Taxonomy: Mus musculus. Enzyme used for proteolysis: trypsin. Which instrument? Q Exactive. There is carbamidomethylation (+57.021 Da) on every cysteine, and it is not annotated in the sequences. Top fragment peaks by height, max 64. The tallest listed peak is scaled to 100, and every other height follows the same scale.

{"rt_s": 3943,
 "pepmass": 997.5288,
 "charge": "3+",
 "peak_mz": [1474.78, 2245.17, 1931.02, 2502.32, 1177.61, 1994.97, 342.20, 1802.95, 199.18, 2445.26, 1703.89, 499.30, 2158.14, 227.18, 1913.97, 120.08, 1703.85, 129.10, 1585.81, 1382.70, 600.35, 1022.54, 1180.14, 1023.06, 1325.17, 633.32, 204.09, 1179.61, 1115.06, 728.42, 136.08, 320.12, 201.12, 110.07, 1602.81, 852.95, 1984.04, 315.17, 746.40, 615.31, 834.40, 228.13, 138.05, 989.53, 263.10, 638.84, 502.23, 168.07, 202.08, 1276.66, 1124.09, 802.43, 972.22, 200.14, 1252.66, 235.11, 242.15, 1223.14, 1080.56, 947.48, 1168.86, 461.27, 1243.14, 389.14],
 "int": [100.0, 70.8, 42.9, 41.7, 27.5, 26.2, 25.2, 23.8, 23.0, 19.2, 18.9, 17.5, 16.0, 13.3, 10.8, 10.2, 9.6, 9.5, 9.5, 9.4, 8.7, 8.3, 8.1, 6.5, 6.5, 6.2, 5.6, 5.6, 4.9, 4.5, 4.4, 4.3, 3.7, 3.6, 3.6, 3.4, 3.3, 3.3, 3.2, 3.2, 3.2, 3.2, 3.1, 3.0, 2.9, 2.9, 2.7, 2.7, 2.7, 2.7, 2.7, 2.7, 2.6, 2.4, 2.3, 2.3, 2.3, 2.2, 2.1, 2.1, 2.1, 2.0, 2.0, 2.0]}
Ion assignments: y14+ at 1474.78, y21+ at 2245.17, y18+ at 1931.02, y24+ at 2502.32, y11+ at 1177.61, b3+ at 342.20, y17+ at 1802.95, a2+ at 199.18, y23+ at 2445.26, y16+ at 1703.89, y5+ at 499.30, y20+ at 2158.14, b2+ at 227.18, y18-NH3+ at 1913.97, imm(F) at 120.08, y15-NH3+ at 1585.81, y26++ at 1382.70, y6+ at 600.35, y19++ at 1022.54, y25++ at 1325.17, b6+ at 633.32, y22++ at 1179.61, int DFG at 320.12, int SL at 201.12, y15+ at 1602.81, b19-H2O+ at 1984.04, int LSN at 315.17, b7+ at 746.40, b6-H2O+ at 615.31, y3-H2O+ at 228.13, int DF at 263.10, y12++ at 638.84, int SN at 202.08, y12+ at 1276.66, int DF-CO at 235.11, int LQ at 242.15, y23++ at 1223.14, b9+ at 947.48, y24-NH3++ at 1243.14
Best match: LLDFGSLSNLQVTQPTVGMNFKTPRGAV, 0.99
Modified residues: none
Chemical formula: C133H216N36O40S
Bond coverage: 17 of 27
From protein: Small ribosomal subunit protein eS17 (Rps17, P63276)
Residues: 108-135
Neutral mass: 2989.565 Da